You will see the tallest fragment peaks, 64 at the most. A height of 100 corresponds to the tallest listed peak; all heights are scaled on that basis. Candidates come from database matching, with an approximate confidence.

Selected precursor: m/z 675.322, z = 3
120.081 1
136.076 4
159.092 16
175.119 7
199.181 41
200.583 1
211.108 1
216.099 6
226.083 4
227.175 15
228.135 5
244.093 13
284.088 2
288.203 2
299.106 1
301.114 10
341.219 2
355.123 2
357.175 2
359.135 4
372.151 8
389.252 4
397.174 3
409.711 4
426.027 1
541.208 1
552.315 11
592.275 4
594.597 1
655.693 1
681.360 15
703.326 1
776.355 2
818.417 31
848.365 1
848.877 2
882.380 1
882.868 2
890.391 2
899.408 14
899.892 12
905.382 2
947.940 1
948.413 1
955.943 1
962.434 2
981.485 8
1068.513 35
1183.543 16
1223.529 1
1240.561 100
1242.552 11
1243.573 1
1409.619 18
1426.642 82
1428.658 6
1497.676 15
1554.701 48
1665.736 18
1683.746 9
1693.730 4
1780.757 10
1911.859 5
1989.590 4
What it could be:
1. ILNEGAWGDSYHEYTLR [0.99]
PTMs: none
Formula: C91H130N24O29
Share of listed intensity explained: 86%
Backbone bonds with an ion: 16 of 16
From protein: Uncharacterized protein LOC113498223 (LOC113498223, A0A7E5W0X5)
Protein's organism: Trichoplusia ni
Peak identities: 1240.56 is y10 | 1426.64 is y11 | 1554.70 is y13 | 199.18 is a2 | 1068.51 is y8 | 818.42 is y6 | 1665.74 is y14-H2O | 1409.62 is y11-NH3 | 159.09 is immonium W | 1183.54 is y9 | 681.36 is y5 | 1497.68 is y12 | 227.18 is b2 | 244.09 is internal NE | 552.32 is y4 | 301.11 is internal NEG | 1780.76 is y15-NH3 | 1683.75 is y14 | 981.49 is y7 | 372.15 is internal NEGA | 175.12 is y1 | 216.10 is internal NE-CO | 228.14 is internal LN | 389.25 is y3 | 409.71 is y6^2+ | 136.08 is immonium Y | 226.08 is internal NE-H2O | 592.28 is y9^2+ | 359.14 is internal WGD | 341.22 is b3 | 357.18 is internal LNE | 890.39 is y15-H2O^2+ | 288.20 is y2 | 1223.53 is y10-NH3 | 955.94 is y16^2+

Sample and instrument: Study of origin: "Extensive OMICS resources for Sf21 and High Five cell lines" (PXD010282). The study's record names Spodoptera frugiperda and Trichoplusia ni. Proteins were digested with trypsin. The software merged each recognised isotope cluster into one peak at charge 1.